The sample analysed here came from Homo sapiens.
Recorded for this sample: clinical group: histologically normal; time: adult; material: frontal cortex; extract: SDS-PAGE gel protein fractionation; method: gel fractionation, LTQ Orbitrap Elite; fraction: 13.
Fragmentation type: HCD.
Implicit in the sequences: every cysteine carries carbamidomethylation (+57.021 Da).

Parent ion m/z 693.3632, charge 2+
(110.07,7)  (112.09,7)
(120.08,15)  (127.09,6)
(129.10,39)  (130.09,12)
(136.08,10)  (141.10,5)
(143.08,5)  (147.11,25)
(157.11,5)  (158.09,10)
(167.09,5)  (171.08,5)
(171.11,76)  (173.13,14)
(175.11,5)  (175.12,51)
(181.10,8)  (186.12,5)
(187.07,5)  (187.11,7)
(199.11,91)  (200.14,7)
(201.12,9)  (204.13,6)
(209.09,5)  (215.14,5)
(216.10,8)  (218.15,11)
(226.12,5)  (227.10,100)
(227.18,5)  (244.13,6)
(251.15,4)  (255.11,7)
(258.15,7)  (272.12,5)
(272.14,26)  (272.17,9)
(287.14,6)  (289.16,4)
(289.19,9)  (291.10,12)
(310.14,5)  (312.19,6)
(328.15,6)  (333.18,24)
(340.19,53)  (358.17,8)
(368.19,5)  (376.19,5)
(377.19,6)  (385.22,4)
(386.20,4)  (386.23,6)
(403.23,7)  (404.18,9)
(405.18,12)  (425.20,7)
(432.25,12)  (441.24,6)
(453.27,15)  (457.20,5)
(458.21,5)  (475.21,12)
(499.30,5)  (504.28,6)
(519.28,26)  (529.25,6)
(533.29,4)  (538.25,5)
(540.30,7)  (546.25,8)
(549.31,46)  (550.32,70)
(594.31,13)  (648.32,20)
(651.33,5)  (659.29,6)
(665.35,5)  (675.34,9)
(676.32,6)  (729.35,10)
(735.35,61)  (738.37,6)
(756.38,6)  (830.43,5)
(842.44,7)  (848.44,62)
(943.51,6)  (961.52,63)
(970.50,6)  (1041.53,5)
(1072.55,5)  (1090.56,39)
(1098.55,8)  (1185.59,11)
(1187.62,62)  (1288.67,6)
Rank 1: PTPEILSESVGEK
Assignment confidence: firm
Alternative assignments: nothing close
Modifications: none | Elemental formula: C60H100N14O23 | Calculated monoisotopic mass: 1384.7086 Da | Mass error: +2.4 ppm | Taxon: Homo sapiens
Peak annotations: {"internal PE": 227.10, "b2": 199.11, "a2": 171.11, "y9": 961.52, "y8": 848.44, "y11": 1187.62, "y7": 735.35, "internal PEI": 340.19, "y10": 1090.56, "y1-H2O": 129.10, "y5": 519.28, "y1": 147.11, "y3": 333.18, "y6": 648.32, "internal PEIL": 453.27, "internal LS-CO": 173.13, "y11^2": 594.31, "y1-NH3": 130.09, "y4": 432.25, "internal LS": 201.12, "b2-H2O": 181.10, "internal SV": 187.11, "y2-H2O": 258.15, "internal PEILS": 540.30, "b4": 425.20, "y12": 1288.67, "internal TPE": 328.15, "y9-H2O": 943.51, "internal TPEI": 441.24, "internal SVG": 244.13, "internal PE-H2O": 209.09, "y8-H2O": 830.43, "internal IL": 227.18, "internal GE": 187.07, "y10-H2O": 1072.55, "internal SVG-H2O": 226.12, "internal TPE-H2O": 310.14}